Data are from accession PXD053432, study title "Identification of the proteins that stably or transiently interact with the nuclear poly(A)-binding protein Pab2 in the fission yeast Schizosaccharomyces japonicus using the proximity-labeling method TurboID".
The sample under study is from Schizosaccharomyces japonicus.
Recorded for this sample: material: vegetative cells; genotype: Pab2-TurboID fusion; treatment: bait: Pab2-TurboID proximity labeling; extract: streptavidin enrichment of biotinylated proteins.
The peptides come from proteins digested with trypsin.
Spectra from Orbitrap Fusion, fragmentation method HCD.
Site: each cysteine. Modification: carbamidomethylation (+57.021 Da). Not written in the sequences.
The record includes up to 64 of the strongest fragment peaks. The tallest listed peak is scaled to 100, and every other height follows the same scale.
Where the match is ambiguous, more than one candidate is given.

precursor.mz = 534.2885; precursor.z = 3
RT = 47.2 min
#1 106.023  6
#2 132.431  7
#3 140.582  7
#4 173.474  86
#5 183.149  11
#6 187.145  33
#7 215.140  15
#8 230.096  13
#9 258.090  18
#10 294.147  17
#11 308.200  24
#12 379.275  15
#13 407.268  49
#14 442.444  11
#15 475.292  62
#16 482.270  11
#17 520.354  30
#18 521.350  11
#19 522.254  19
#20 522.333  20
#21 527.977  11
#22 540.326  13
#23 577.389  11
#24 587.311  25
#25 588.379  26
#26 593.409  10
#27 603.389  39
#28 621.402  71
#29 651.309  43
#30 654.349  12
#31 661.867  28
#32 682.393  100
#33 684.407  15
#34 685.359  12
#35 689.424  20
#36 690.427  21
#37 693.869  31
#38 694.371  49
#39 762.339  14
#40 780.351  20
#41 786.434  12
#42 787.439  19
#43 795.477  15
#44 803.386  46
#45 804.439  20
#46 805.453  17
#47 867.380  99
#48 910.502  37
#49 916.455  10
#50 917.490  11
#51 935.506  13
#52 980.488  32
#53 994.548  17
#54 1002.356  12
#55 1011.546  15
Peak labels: 187.15 (a2) | 215.14 (b2) | 294.15 (y2) | 308.20 (PPL internal) | 407.27 (PPLV internal) | 520.35 (PPLVI internal) | 522.25 (y4) | 522.33 (b5) | 587.31 (y5-CH4SO) | 593.41 (a6) | 603.39 (b6-H2O) | 621.40 (b6) | 651.31 (y5) | 661.87 (y12-CH4SO++) | 685.36 (y12-NH3++) | 693.87 (y12++) | 694.37 (y12++ isotope) | 762.34 (y6-H2O) | 780.35 (y6) | 803.39 (y7-CH4SO) | 867.38 (y7)
Candidate: LTPPLVISEEDLM[Oxidation]K (very high, 99%)
Theoretical neutral mass: 1599.8430 Da
Intensity explained: 49%
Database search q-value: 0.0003
Protein match: Ornithine aminotransferase (car2, B6JVS7)
Protein's organism: Schizosaccharomyces japonicus